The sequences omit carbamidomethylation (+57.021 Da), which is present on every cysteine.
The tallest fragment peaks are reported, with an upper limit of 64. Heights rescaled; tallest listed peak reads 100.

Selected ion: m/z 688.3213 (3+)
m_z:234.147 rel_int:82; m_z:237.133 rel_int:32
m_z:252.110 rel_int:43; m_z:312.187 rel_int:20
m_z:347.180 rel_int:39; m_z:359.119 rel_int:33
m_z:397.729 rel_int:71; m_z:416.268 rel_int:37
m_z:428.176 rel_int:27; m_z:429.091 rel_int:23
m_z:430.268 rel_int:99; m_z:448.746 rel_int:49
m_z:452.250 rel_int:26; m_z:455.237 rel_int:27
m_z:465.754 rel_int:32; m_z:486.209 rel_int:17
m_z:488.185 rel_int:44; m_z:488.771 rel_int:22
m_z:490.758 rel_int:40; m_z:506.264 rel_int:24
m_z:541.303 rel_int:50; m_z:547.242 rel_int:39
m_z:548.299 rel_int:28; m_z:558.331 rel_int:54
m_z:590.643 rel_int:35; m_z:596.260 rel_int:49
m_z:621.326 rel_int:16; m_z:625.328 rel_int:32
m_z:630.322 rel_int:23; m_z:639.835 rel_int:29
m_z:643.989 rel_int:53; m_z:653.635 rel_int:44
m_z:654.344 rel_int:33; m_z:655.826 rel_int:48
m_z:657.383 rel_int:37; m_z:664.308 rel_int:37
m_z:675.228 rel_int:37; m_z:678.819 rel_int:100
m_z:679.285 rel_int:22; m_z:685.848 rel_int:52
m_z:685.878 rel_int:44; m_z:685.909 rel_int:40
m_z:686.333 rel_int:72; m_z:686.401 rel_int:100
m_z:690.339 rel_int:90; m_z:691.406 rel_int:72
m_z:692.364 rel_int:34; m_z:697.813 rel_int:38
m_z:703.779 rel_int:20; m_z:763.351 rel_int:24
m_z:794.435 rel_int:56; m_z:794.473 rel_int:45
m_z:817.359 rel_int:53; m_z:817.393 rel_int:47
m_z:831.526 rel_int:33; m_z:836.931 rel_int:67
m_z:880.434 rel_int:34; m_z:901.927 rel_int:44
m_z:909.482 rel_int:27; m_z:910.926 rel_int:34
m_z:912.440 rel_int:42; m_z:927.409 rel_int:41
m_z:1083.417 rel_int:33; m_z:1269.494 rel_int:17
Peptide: NEDADHQSSVADHVQPVSK [secure]
Modified residues: none; Formula: C84H131N27O34; Calculated mass: 2061.9352 Da; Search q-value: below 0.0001; Measured neutral mass: 2061.942 Da; Order not shown by the fragments: N1-D3, D5-V10, P16-V17, S18-K19
Peak assignments: y2 (234.147); b3 (359.119); y7++ (397.729); y4 (430.268); y8++ (455.237); y9++ (490.758); y5-NH3 (541.303); y5 (558.331); y6 (657.383); b13++ (703.779); b15++ (817.359); y15++ (817.393); y17-NH3++ (901.927); y8 (909.482); b10 (1083.417); b12 (1269.494)

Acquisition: Material from Arabidopsis thaliana was analysed. Recorded for this sample: extract: IgG bead affinity purification, in-gel tryptic digest. The proteins were cleaved with trypsin. Acquired on maXis.